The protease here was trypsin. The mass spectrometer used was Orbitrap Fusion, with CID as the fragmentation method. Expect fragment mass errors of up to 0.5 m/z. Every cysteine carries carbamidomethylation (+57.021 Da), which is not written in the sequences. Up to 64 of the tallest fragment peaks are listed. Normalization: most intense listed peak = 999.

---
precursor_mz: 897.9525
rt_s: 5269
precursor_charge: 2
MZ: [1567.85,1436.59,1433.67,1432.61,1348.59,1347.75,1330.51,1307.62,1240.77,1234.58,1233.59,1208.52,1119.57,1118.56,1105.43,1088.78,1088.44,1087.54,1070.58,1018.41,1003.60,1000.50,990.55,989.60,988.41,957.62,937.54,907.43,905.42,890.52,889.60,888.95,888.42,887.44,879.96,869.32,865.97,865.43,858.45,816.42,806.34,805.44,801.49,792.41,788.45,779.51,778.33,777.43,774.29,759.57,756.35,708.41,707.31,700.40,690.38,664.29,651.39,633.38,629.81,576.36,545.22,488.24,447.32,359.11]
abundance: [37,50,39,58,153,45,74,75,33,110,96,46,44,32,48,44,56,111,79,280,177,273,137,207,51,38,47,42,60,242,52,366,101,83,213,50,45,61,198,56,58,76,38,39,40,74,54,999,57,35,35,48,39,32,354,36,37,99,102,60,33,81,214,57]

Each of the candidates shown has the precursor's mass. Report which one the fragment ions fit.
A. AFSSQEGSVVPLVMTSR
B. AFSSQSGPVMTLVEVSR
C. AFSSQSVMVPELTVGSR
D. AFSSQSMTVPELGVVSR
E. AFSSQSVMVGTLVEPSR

Option E, AFSSQSVMVGTLVEPSR.

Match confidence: 95%
Identified fragments:
359.11: y3
488.24: y4
690.38: b7-NH3
700.40: y6
707.31: b7
801.49: y7
858.45: y8
888.95: precursor-H2O²⁺
937.54: b9
957.62: y9
1070.58: y10-H2O
1208.52: b12
1307.62: b13
1436.59: b14